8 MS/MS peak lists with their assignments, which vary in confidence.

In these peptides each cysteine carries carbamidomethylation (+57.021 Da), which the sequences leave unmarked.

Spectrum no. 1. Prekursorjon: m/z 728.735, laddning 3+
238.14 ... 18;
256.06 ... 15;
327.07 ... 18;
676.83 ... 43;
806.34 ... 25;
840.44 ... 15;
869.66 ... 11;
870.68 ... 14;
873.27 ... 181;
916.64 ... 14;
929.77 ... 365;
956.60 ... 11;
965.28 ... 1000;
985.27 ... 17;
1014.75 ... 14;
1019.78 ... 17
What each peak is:
- y15^2, 873.27
- y16^2 +L, 929.77
- y17^2 +A, 965.28
- y18^3 +V, 676.83
- b2 +(ac)-NV, 256.06
- b3 +A, 327.07
Candidate sequences:
* (ac)-NVALNNLTSVYIPPIKEEK (prob. 0.35)

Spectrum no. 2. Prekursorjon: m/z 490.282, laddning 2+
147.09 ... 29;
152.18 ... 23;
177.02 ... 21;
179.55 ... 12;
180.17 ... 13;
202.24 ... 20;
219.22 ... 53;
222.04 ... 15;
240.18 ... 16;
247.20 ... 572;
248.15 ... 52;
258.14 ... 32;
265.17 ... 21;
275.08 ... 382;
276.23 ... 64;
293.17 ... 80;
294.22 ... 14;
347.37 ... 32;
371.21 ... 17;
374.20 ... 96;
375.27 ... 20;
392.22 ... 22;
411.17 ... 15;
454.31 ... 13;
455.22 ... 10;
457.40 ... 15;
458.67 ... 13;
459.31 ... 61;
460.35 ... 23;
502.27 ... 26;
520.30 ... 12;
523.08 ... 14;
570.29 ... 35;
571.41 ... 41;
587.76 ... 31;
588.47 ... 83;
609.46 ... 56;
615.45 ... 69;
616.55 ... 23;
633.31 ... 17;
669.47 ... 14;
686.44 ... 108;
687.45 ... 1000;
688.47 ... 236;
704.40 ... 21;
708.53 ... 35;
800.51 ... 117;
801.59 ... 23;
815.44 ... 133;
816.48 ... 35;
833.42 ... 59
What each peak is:
- y1 +K, 147.09
- y2 +E, 276.23
- y3 +A, 347.37
- y5 +QL, 588.47
- y6 +V, 687.45
- y7 +L, 800.51
- b2 +(ac)-HL, 293.17
- b3 +V, 392.22
- b4 +Q, 520.30
- b6 +LA, 704.40
- b7 +E, 833.42
- y2-H2O, 258.14
- y5-H2O, 570.29
- y5-NH3, 571.41
- b2-H2O, 275.08
- b3-H2O, 374.20
- b4-H2O, 502.27
- b5-H2O, 615.45
- b6-H2O, 686.44
- b7-H2O, 815.44
- a1, 152.18
- a2, 265.17
- b5-H2O M+1, 616.55
- y6 M+1, 688.47
- y7 M+1, 801.59
Candidate sequences:
* (ac)-HLVQLAEK (prob. 0.90)
Protein: Putative aminopeptidase YhfE (yhfE, O07603)

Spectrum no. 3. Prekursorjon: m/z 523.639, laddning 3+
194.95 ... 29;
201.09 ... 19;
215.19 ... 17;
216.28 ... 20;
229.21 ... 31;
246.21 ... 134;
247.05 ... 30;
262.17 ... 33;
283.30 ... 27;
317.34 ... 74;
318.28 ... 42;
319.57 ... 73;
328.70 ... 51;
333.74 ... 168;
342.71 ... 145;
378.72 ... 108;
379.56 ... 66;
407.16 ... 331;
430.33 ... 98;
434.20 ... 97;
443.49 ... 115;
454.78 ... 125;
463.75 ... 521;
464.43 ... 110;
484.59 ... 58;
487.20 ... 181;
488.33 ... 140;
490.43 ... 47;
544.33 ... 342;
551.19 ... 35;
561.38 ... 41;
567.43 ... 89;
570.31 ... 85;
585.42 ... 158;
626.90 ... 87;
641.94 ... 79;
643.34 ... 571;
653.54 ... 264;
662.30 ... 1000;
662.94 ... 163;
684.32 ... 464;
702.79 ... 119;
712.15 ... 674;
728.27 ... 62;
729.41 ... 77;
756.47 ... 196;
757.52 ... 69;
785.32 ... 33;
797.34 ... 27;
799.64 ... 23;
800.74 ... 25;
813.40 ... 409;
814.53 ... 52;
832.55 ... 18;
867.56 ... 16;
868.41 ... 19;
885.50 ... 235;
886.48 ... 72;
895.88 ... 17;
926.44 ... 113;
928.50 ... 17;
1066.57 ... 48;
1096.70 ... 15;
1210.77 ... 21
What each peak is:
- y2 +VK, 246.21
- y3 +A, 317.34
- y4 +I, 430.33
- y5 +N, 544.33
- y6 +V, 643.34
- y7 +I, 756.47
- y7^2, 378.72
- y8 +E, 885.50
- y8^2, 443.49
- b5, 585.42
- b6 +V, 684.32
- b6^2, 342.71
- b7 +E, 813.40
- b7^2, 407.16
- b8 +I, 926.44
- b8^2, 463.75
- b10^2 +VN, 570.31
- b11^2 +I, 626.90
- b12^2 +A, 662.30
- b13^2 +V, 712.15
- y2-NH3, 229.21
- b8-H2O^2, 454.78
- b10-H2O^2, 561.38
- b12-H2O^2, 653.54
- b13-H2O^2, 702.79
- y7 M+1, 757.52
- b7 M+1, 814.53
- y8 M+1, 886.48
Candidate sequences:
* TRPQ(deam)TVEIVNIAVK (prob. 0.95)
Protein: Uncharacterized N-acetyltransferase YvbK (yvbK, O32248)

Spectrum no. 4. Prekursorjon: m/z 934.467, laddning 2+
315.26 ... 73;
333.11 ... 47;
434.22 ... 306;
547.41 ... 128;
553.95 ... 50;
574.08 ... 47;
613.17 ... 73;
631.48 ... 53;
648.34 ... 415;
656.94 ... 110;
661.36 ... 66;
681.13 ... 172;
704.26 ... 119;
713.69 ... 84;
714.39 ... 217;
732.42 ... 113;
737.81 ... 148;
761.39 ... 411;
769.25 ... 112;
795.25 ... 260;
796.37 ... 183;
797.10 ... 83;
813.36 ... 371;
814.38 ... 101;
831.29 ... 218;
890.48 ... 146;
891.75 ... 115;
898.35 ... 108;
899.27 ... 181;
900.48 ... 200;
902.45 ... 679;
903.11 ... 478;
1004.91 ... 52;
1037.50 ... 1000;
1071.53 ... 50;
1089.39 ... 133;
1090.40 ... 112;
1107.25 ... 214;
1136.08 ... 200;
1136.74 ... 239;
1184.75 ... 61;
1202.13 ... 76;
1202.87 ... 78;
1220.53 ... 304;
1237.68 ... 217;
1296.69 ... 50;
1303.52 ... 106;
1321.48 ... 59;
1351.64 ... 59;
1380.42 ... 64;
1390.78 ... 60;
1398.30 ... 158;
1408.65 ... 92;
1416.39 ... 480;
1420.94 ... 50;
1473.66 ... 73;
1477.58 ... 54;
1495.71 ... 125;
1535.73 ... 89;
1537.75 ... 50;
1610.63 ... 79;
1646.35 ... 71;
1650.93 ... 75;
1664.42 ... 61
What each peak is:
- y3 +EGK, 333.11
- y4 +T, 434.22
- y5 +I, 547.41
- y6 +T, 648.34
- y7 +L, 761.39
- y9 +IY, 1037.50
- y10 +V, 1136.74
- y11 +T, 1237.68
- y12 +N, 1351.64
- y13 +G, 1408.65
- y14 +S, 1495.71
- b7, 732.42
- b8 +V, 831.29
- b11 +IYL, 1220.53
- b12 +T, 1321.48
- b14 +IT, 1535.73
- y3-H2O, 315.26
- y13-H2O, 1390.78
- y15-H2O^2, 797.10
- b6-H2O, 613.17
- b8-H2O, 813.36
- b10-H2O, 1089.39
- b12-H2O, 1303.52
- a7, 704.26
- b8-H2O M+1, 814.38
Candidate sequences:
* (ac)-TNDSGNTVIYLTITEGK (prob. 0.80)

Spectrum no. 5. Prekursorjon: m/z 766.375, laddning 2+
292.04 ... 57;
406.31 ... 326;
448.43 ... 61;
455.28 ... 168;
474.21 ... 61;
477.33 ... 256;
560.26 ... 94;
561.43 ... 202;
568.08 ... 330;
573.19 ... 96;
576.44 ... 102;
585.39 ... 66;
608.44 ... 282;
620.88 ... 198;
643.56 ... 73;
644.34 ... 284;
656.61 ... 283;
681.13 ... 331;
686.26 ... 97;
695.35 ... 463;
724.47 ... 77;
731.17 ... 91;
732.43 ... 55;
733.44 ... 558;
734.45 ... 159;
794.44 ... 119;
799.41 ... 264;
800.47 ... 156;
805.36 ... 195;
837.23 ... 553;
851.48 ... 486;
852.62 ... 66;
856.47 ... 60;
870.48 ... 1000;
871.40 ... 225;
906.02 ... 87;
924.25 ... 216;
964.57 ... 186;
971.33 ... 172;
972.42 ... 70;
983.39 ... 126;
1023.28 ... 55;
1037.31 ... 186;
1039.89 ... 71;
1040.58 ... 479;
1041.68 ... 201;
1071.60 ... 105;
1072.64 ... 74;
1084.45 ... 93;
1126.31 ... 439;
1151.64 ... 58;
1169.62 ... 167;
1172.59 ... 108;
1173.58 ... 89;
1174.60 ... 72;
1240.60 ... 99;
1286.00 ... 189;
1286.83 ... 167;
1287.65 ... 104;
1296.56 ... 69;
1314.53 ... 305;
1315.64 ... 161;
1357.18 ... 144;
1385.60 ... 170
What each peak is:
- y4, 448.43
- y5 +L, 561.43
- y7 +GD, 733.44
- y8 +H, 870.48
- y10 +GI, 1040.58
- y11 +E, 1169.62
- y11^2, 585.39
- y12 +A, 1240.60
- y12^2, 620.88
- y13^2 +A, 656.61
- b3 +GYA, 292.04
- b8, 799.41
- b9 +G, 856.47
- b10 +D, 971.33
- b11 +L, 1084.45
- b13 +TQ(deam), 1314.53
- b14 +A, 1385.60
- y11-H2O, 1151.64
- y11-H2O^2, 576.44
- b5-H2O, 474.21
- b7-H2O, 644.34
- b13-H2O, 1296.56
- y7 M+1, 734.45
- b8 M+1, 800.47
- y8 M+1, 871.40
- b10 M+1, 972.42
- y10 M+1, 1041.68
- b13 M+1, 1315.64
Candidate sequences:
* GYAAEGIHGDLTQ(deam)AK (prob. 0.98)
Protein: DEAD-box ATP-dependent RNA helicase CshA (cshA, P96614)

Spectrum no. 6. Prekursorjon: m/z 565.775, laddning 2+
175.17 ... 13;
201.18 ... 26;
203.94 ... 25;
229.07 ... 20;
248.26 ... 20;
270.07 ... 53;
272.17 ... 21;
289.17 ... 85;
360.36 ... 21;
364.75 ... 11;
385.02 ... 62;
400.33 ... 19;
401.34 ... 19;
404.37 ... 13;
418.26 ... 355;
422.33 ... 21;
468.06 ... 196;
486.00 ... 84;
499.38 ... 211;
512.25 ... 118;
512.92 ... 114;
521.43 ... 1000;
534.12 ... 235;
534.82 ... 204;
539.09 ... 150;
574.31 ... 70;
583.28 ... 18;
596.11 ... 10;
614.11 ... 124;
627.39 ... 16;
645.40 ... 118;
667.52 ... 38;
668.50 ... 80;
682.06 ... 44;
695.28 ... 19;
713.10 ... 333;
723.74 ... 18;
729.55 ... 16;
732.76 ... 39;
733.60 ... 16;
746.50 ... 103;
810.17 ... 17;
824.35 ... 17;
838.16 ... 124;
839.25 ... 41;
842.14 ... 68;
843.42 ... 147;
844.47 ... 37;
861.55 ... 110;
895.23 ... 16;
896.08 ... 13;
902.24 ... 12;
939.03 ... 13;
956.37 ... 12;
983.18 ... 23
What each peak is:
- y2 +NR, 289.17
- y3 +E, 418.26
- y5 +GV, 574.31
- y6 +A, 645.40
- y7 +T, 746.50
- y8 +D, 861.55
- b3 +(fo)-GAL, 270.07
- b4 +D, 385.02
- b5 +T, 486.00
- b7 +AG, 614.11
- b8 +V, 713.10
- b9 +E, 842.14
- y2-NH3, 272.17
- y4-H2O, 499.38
- y8-H2O, 843.42
- y8-H2O^2, 422.33
- b5-H2O, 468.06
- b6-H2O, 539.09
Candidate sequences:
* (fo)-GALDTAGVENR (prob. 0.90)
Protein: Small ribosomal subunit protein uS12 (rpsL, P21472)

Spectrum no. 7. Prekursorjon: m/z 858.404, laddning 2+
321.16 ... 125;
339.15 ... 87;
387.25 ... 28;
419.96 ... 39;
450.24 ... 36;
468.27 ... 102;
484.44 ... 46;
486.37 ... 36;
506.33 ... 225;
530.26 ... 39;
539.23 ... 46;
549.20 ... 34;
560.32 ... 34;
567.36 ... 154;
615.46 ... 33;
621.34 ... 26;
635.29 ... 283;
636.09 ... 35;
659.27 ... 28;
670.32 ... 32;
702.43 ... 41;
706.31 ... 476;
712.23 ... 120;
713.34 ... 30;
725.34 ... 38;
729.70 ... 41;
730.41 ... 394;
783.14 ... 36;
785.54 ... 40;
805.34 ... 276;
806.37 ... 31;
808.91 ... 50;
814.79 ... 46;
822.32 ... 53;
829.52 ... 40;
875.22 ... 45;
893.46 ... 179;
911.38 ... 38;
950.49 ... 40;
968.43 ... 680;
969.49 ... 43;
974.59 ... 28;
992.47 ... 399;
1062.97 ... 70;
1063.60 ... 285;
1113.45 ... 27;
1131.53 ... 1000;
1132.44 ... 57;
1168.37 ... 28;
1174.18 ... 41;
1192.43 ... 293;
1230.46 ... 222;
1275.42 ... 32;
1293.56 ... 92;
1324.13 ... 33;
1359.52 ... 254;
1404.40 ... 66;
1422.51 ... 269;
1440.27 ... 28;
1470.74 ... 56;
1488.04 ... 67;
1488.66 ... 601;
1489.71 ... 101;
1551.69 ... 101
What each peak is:
- y4, 506.33
- y5 +E, 635.29
- y6 +A, 706.31
- y7 +V, 805.34
- y8 +Y, 968.43
- y9 +Y, 1131.53
- y10 +V, 1230.46
- y11 +E, 1359.52
- y12 +E, 1488.66
- y13^2 +K, 808.91
- b7, 911.38
- y3-H2O, 387.25
- y8-H2O, 950.49
- y9-H2O, 1113.45
- y12-H2O, 1470.74
- b3-H2O, 339.15
- b4-H2O, 468.27
- b5-H2O, 567.36
- b6-H2O, 730.41
- b7-H2O, 893.46
- b8-H2O, 992.47
- b9-H2O, 1063.60
- b10-H2O, 1192.43
- b11-H2O, 1293.56
- b12-H2O, 1422.51
- b13-H2O, 1551.69
- y5 M+1, 636.09
- y7 M+1, 806.37
- y8 M+1, 969.49
- y9 M+1, 1132.44
- y12 M+1, 1489.71
Candidate sequences:
* (ac)-GKEEVYYVAETEEK (prob. 0.75)
* GK(ac)EEVYYVAETEEK (prob. 0.10)
Same sequence; the site is what is uncertain.
Protein: Replication initiation factor RepA (repA, Q84BM6)

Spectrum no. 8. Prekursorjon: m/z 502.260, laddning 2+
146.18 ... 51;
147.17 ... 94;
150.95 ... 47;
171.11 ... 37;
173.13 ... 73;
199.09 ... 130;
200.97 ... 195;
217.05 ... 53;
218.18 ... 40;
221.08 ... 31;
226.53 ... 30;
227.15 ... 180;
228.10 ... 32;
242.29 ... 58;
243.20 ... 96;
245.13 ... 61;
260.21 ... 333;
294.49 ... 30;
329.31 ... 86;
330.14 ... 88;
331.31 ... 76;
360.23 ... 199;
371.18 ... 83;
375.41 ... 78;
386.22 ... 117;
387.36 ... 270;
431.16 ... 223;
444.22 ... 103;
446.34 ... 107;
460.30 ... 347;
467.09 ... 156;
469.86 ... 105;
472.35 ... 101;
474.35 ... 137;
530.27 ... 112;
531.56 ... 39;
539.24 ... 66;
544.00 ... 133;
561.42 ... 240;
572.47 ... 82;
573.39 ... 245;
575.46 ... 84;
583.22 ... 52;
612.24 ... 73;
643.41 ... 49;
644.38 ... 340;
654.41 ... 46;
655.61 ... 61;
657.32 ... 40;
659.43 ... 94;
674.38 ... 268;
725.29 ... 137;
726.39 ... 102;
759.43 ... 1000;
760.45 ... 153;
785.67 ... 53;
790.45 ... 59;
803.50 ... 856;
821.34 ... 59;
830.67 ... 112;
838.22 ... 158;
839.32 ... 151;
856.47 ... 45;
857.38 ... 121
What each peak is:
- y1 +K, 147.17
- y2 +A, 218.18
- y4 +LE, 460.30
- y5 +I, 573.39
- y6 +A, 644.38
- y7 +D, 759.43
- b2 +(+26)-M(ox)A, 245.13
- b3 +D, 360.23
- b4 +A, 431.16
- b6 +IL, 657.32
- b8 +EA, 857.38
- y3-NH3, 330.14
- b2-H2O, 227.15
- a1, 146.18
- a2, 217.05
- y7 M+1, 760.45
Candidate sequences:
* (+26)-M(ox)ADAILEAK (prob. 0.85)
Protein: Small ribosomal subunit protein uS2 (rpsB, P21464)

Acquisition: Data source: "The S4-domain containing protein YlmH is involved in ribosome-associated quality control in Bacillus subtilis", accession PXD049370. Source organism: Bacillus subtilis subsp. subtilis str. 168. Digest: trypsin. These spectra were measured on Q Exactive Plus. Expect fragment mass errors of up to 0.5 m/z.